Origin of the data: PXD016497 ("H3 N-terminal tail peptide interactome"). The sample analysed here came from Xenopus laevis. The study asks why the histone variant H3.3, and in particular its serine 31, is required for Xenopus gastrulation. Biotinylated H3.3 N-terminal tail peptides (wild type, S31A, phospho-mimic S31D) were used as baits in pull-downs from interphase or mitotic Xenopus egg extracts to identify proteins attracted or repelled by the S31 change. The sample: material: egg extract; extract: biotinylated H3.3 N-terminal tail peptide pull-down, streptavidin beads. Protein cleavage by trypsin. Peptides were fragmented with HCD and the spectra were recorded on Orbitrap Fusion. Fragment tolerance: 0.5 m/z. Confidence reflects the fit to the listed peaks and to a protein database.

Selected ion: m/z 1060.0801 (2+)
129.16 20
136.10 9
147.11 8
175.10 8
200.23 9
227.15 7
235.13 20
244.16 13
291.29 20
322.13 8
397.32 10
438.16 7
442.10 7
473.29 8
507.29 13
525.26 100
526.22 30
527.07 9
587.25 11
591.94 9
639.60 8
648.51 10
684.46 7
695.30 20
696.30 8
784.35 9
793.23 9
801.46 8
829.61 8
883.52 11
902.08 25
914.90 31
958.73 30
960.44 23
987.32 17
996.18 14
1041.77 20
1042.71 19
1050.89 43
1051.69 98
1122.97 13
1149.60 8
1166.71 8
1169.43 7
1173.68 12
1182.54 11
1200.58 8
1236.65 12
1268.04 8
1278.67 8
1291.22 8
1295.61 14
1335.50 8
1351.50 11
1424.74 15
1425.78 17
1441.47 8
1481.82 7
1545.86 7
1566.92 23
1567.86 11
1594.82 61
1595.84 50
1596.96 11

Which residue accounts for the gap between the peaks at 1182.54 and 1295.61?
The spacing of 113.07 matches leucine or isoleucine (L/I), whose residue mass is 113.08.

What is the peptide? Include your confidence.
1. NSDRTPLVSVLLEGLPHSGK (prob. 0.99)

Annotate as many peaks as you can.
129.16: y1-H2O
147.11: y1
291.29: y3
473.29: b4
507.29: y5-H2O
525.26: y5
526.22: y5 iso1
591.94: b11 2+
648.51: b12 2+
695.30: y7
696.30: y7 iso1
784.35: b7
883.52: b8
902.08: y17 2+
914.90: b17 2+
958.73: b18 2+
1050.89: precursor-H2O 2+
1149.60: y11
1182.54: b11
1236.65: y12
1278.67: b12-NH3
1295.61: b12
1335.50: y13
1424.74: b13
1481.82: b14
1545.86: y15
1594.82: b15
1595.84: b15 iso1

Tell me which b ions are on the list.
b4, b7, b8, b11, b12, b13, b14, b15, b17 and b18.